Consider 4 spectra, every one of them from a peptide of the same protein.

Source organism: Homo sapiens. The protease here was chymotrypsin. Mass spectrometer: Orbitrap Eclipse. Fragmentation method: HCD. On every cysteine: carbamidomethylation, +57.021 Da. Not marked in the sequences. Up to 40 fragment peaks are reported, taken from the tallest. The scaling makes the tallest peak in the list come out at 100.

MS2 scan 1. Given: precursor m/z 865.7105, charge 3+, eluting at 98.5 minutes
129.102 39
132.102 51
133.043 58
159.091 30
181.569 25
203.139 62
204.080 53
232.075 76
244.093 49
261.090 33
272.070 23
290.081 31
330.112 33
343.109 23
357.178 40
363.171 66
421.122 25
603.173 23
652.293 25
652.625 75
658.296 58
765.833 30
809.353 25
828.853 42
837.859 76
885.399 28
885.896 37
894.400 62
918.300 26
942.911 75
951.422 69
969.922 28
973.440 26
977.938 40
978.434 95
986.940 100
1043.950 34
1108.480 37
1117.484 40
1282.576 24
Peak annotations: 132.10 (y1) | 203.14 (y2) | 363.17 (y3) | 978.43 (y9) | 244.09 (b2) | 357.18 (b3) | 765.83 (b12++) | 809.35 (b13++) | 837.86 (b14++) | 894.40 (b15++) | 951.42 (b16++) | 986.94 (b17++) | 828.85 (b14-H2O++) | 885.40 (b15-H2O++) | 942.91 (b16-NH3++) | 977.94 (b17-H2O++) | 1043.95 (b18-NH3++) | 204.08 (int(CA-CO)) | 232.08 (int(CA)) | 261.09 (int(ME)) | 272.07 (int(EC-H2O)) | 290.08 (int(EC)) | 421.12 (int(MEC)) | 603.17 (int(PDCDD)) | 133.04 (C(cam) immonium) | 159.09 (W immonium) | 885.90 (b15-H2O++ isotope)
Call: QDIKKPDCDDWESGLNAMECAL (99%)

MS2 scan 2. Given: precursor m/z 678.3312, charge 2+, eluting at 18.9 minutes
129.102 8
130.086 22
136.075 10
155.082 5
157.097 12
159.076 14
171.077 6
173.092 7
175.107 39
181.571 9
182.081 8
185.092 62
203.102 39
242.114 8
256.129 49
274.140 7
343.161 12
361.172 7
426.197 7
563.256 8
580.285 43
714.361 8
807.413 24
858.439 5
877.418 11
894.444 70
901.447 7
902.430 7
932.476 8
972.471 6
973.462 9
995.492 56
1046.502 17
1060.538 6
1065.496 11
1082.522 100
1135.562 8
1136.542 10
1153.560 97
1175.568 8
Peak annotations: 182.08 (y1) | 580.29 (y4) | 807.41 (y6) | 894.44 (y7) | 995.49 (y8) | 1082.52 (y9) | 1153.56 (y10) | 203.10 (b2) | 274.14 (b3) | 361.17 (b4) | 932.48 (b9) | 1060.54 (b10) | 563.26 (y4-NH3) | 877.42 (y7-NH3) | 1065.50 (y9-NH3) | 1136.54 (y10-NH3) | 185.09 (b2-H2O) | 256.13 (b3-H2O) | 343.16 (b4-H2O) | 175.11 (a2) | 155.08 (int(TA-H2O)) | 159.08 (int(AS)) | 173.09 (int(TA)) | 136.08 (Y immonium)
Call: TTASTSQVRQNY (99%)

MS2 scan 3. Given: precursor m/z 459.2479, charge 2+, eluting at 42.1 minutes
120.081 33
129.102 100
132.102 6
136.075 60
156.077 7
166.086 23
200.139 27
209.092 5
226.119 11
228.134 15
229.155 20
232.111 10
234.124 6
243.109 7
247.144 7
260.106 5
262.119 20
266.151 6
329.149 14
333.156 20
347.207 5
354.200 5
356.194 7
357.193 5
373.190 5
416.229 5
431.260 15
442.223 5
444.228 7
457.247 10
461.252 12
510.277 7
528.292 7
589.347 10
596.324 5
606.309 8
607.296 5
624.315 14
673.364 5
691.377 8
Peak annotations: 166.09 (y1) | 329.15 (y2) | 457.25 (y3) | 528.29 (y4) | 461.25 (b4) | 589.35 (b5) | 226.12 (b2-NH3) | 373.19 (b3-NH3) | 444.23 (b4-NH3) | 333.16 (int(NFA)) | 347.21 (int(FAK)) | 120.08 (F immonium) | 136.08 (Y immonium)
Call: KNFAKYF (99%)

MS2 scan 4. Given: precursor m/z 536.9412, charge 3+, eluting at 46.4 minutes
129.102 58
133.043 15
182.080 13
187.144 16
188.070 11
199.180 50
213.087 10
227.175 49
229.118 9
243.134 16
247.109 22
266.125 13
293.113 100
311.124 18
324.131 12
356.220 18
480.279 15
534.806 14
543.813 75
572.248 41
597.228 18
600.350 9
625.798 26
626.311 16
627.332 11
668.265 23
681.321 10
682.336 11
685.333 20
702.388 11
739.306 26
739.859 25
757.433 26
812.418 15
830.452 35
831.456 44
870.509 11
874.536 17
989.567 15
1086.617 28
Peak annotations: 757.43 (y6) | 870.51 (y7) | 266.13 (b2) | 597.23 (b5) | 668.27 (b6) | 739.31 (b7) | 625.80 (b11++) | 682.34 (b12++) | 229.12 (y2-NH3)
Call: HQDSEAAINRQINL (99%)

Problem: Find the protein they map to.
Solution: Ferritin heavy chain (FTH1, P02794).

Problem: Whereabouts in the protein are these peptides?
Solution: TTASTSQVRQNY (2-13), HQDSEAAINRQINL (14-27), KNFAKYF (50-56), QDIKKPDCDDWESGLNAMECAL (84-105).

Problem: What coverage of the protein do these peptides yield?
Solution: 55 of 183 residues; coverage 30%.